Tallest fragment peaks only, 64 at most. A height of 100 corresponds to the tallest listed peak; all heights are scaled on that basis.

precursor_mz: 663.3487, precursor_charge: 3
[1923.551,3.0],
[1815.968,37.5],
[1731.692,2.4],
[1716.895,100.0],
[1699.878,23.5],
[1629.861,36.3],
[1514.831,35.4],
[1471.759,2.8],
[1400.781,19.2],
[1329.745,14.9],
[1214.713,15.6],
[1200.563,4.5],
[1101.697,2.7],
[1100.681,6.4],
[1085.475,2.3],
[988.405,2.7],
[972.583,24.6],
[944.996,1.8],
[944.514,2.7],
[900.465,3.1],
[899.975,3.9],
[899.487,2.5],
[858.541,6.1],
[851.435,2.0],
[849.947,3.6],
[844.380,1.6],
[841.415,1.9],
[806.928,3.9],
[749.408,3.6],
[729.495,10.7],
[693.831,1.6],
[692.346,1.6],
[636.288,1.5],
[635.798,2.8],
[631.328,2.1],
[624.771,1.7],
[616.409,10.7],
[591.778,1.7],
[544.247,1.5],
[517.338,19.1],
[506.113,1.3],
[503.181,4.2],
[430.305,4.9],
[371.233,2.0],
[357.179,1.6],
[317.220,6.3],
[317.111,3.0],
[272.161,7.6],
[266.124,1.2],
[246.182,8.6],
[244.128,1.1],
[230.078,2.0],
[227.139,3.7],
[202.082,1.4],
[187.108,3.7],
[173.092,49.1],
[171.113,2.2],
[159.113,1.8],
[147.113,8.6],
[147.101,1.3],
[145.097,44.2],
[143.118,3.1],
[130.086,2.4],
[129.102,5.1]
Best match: TAVSNN(deam)ADNKNELVSLAVK
Match probability: 0.50
Also possible: TAVSN(deam)NADNKNELVSLAVK - 0.45
Same sequence; the site is what is uncertain.
Protein's organism: Staphylococcus aureus
Neutral mass: 1987.024 Da
Peaks accounted for (best match):
[1923.551,3.0] [?],
[1815.968,37.5] [y17],
[1731.692,2.4] [?],
[1716.895,100.0] [y16],
[1699.878,23.5] [y16-NH3],
[1629.861,36.3] [y15],
[1514.831,35.4] [?],
[1471.759,2.8] [?],
[1400.781,19.2] [y13],
[1329.745,14.9] [y12],
[1214.713,15.6] [y11],
[1200.563,4.5] [?],
[1101.697,2.7] [?],
[1100.681,6.4] [y10],
[1085.475,2.3] [?],
[988.405,2.7] [?],
[972.583,24.6] [y9],
[944.996,1.8] [?],
[944.514,2.7] [?],
[900.465,3.1] [?],
[899.975,3.9] [y17-NH3++],
[899.487,2.5] [y17-H2O++],
[858.541,6.1] [y8],
[851.435,2.0] [?],
[849.947,3.6] [y16-H2O++],
[844.380,1.6] [?],
[841.415,1.9] [?],
[806.928,3.9] [y15-NH3++],
[749.408,3.6] [y14-H2O++],
[729.495,10.7] [y7],
[693.831,1.6] [?],
[692.346,1.6] [?],
[636.288,1.5] [?],
[635.798,2.8] [?],
[631.328,2.1] [?],
[624.771,1.7] [?],
[616.409,10.7] [y6],
[591.778,1.7] [?],
[544.247,1.5] [?],
[517.338,19.1] [y5],
[506.113,1.3] [?],
[503.181,4.2] [?],
[430.305,4.9] [y4],
[371.233,2.0] [int(VSLA)],
[357.179,1.6] [int(NEL)],
[317.220,6.3] [y3],
[317.111,3.0] [int(SNN(deam))],
[272.161,7.6] [b3],
[266.124,1.2] [?],
[246.182,8.6] [y2],
[244.128,1.1] [?],
[230.078,2.0] [int(NN(deam))],
[227.139,3.7] [?],
[202.082,1.4] [int(SN)],
[187.108,3.7] [int(VS)],
[173.092,49.1] [b2],
[171.113,2.2] [int(AV)],
[159.113,1.8] [y3++],
[147.113,8.6] [y1],
[147.101,1.3] [?],
[145.097,44.2] [a2],
[143.118,3.1] [int(AV-CO)],
[130.086,2.4] [y1-NH3],
[129.102,5.1] [y1-H2O]

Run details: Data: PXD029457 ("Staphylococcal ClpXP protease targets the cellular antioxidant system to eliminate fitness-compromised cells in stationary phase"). This sample is of Staphylococcus aureus origin. Proteins were proteolysed with trypsin. Spectra were acquired on Orbitrap Fusion Lumos.